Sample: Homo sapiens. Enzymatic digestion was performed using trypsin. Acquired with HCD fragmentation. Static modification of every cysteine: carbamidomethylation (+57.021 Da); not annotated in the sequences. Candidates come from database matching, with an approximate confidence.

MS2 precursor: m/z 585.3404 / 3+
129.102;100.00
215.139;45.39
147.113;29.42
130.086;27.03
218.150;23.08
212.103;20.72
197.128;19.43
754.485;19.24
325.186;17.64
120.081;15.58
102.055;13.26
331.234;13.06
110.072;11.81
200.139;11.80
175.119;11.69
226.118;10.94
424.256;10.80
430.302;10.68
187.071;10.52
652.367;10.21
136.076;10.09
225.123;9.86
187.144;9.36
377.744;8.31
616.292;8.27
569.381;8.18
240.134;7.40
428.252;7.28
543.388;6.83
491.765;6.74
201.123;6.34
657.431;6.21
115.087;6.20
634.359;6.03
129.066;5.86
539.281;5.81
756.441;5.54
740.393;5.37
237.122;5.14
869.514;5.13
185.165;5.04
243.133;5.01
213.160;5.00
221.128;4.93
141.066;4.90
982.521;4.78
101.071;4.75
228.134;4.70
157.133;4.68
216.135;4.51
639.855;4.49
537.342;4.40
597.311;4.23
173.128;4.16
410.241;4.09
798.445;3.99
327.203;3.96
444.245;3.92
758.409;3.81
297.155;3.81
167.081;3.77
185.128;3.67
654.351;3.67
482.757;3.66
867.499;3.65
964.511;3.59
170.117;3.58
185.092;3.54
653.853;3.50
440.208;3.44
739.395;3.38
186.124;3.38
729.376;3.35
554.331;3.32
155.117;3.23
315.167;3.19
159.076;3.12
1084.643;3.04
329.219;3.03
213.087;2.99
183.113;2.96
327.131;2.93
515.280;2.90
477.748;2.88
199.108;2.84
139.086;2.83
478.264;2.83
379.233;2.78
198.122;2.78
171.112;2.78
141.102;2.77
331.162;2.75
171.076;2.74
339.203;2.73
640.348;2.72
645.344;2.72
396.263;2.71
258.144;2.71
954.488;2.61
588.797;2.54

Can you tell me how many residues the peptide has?
16 residues long.

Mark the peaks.
a_1+ at 102.055, y_1-H2O+ at 129.102, y_1-NH3+ at 130.086, y_1+ at 147.113, y_2-H2O+ at 200.139, y_2-NH3+ at 201.123, a_2+ at 215.139, y_2+ at 218.150, b_2-H2O+ at 225.123, b_2+ at 243.133, int(GEK-H2O) at 297.155, int(GEK) at 315.167, int(PNI) at 325.186, int(DPN) at 327.131, int(NIV) at 327.203, y_6++ at 329.219, int(SKD) at 331.162, y_3+ at 331.234, y_7++ at 377.744, int(PNIV) at 424.256, int(LGEK) at 428.252, y_4+ at 430.302, int(LSKD) at 444.245, b_9-H2O++ at 491.765, int(PNIVI) at 537.342, b_5-H2O+ at 539.281, y_5+ at 543.388, b_11-H2O++ at 597.311, b_6-H2O+ at 652.367, b_12-H2O++ at 653.853, b_12-NH3++ at 654.351, y_6+ at 657.431, b_7-H2O+ at 739.395, b_7-NH3+ at 740.393, y_7+ at 754.485, y_14++ at 756.441, b_8-H2O+ at 867.499, y_8+ at 869.514, b_9-H2O+ at 982.521, y_10+ at 1084.643

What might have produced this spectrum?
ELGEKLSKDPNIVIAK
P(correct): 0.98

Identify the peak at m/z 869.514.
Peak at m/z 869.514, assigned y_8+: the last 8 residues (DPNIVIAK), charge 1+.

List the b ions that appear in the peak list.
b2.